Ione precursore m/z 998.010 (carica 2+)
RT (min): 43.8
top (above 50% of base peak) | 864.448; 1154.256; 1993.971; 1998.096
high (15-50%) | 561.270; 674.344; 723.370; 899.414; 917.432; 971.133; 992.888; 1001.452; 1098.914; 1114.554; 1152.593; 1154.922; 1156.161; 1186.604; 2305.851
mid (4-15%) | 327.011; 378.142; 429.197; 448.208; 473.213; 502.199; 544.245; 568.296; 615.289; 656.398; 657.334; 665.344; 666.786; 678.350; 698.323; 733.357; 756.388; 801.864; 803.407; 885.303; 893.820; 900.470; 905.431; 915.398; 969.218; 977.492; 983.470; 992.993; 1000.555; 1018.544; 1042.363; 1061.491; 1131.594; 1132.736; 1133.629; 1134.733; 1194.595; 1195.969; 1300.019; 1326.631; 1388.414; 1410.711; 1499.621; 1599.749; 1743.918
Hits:
- ADNFLLENTLPAQSTFTL [good]
Chemical formula: C90H139N21O30 | Intensity explained: 28% | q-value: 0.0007 | Taxon: Homo sapiens | Residues the ladder does not order: A1-L5, T9-L10, P11-Q13, S14-L18
Peak assignments: [(864.448, "y8+"), (561.270, "b5+"), (1114.554, "b10-NH3+"), (1001.452, "b9-NH3+"), (899.414, "b8-H2O+"), (674.344, "b6+"), (917.432, "b8+"), (657.334, "b6-NH3+"), (1410.711, "b13-NH3+"), (544.245, "b5-NH3+"), (678.350, "y6-H2O+"), (803.407, "b7+"), (568.296, "y5+")]

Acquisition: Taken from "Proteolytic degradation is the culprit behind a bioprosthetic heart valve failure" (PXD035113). Sample from Homo sapiens. Proteins were subjected to digestion with trypsin. Recorded on maXis.